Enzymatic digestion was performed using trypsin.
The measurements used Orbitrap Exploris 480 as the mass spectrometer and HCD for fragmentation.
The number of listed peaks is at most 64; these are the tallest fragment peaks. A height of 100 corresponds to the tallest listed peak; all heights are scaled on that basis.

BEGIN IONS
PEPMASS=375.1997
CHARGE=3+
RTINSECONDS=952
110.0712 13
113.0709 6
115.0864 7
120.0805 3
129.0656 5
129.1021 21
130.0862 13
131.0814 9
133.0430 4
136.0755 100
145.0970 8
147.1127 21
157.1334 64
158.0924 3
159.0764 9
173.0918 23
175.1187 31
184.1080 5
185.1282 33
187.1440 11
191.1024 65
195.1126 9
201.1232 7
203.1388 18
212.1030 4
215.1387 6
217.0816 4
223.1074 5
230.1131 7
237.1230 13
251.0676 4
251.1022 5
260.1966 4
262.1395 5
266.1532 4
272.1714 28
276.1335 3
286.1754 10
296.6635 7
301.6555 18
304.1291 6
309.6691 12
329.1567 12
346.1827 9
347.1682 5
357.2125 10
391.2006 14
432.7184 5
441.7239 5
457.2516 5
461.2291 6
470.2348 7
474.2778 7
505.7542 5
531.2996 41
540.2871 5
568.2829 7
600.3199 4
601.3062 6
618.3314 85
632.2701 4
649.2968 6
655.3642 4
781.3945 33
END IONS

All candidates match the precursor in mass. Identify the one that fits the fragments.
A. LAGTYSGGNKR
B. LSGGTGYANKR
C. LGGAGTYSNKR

A, sequence LAGTYSGGNKR. Count of matched b and y ions: 12 for A, 3 for B and 2 for C.

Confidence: very strong, 99%
Peak annotations:
AG internal 129.0656
GT-CO internal 131.0814
imm(Y) 136.0755
a2 157.1334
y1-NH3 158.0924
GT internal 159.0764
y1 175.1187
b2 185.1282
AGT-H2O internal 212.1030
YS-CO internal 223.1074
AGT internal 230.1131
YS internal 251.1022
y5 2+ 266.1532
y6 2+ 309.6691
y7 2+ 391.2006
y8-H2O 2+ 432.7184
y8 2+ 441.7239
y4-NH3 457.2516
y9-H2O 2+ 461.2291
y9 2+ 470.2348
y4 474.2778
y10 2+ 505.7542
y5 531.2996
y6-H2O 600.3199
y6-NH3 601.3062
y6 618.3314
y7 781.3945